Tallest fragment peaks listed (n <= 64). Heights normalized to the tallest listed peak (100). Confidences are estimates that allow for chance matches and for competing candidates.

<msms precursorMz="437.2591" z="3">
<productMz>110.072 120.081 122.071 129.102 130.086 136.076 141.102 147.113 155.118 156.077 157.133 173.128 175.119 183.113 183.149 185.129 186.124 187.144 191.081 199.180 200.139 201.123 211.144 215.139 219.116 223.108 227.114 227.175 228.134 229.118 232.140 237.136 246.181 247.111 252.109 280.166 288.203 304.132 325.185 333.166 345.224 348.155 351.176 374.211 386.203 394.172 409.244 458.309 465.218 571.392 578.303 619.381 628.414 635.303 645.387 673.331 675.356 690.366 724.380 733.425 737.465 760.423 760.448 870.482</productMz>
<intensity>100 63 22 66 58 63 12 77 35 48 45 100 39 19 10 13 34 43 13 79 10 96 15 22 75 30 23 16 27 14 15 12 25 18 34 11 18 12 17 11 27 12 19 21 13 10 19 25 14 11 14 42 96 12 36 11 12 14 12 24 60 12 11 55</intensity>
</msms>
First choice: LLNVHNPLYVK
Certainty: firm, 99%
Modifications: none; Formula: C62H100N16O15; Theoretical neutral mass: 1308.7554 Da; Precursor error: +0.0 ppm; Bonds covered: 7 of 10; From protein: Titin isoform X2 (LOC118276710, A0A9R0DY14); Protein positions: 1192-1202; Measured neutral mass: 1308.755 Da; Order not shown by the fragments: N3-V4, P7-L8
Peak assignments: imm. H at 110.07, y(1)-H2O at 129.10, y(1)-NH3 at 130.09, imm. Y at 136.08, y(1) at 147.11, a(2) at 199.18, b(2) at 227.18, y(2) at 246.18, NPL internal at 325.19, NVH internal at 351.18, y(3) at 409.24, NVHN internal at 465.22, y(5) at 619.38, y(6) at 733.43, y(7) at 870.48

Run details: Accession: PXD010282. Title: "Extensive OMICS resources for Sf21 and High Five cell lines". Species in the dataset: Spodoptera frugiperda and Trichoplusia ni. Sample conditions: strain: Sf21; material: cells; extract: tryptic peptides, high pH reversed-phase prefractionated; method: MaxQuant Andromeda peak list, HCD FTMS. Enzyme: trypsin. Processing: isotope clusters collapsed and converted to charge 1; other peaks left as measured.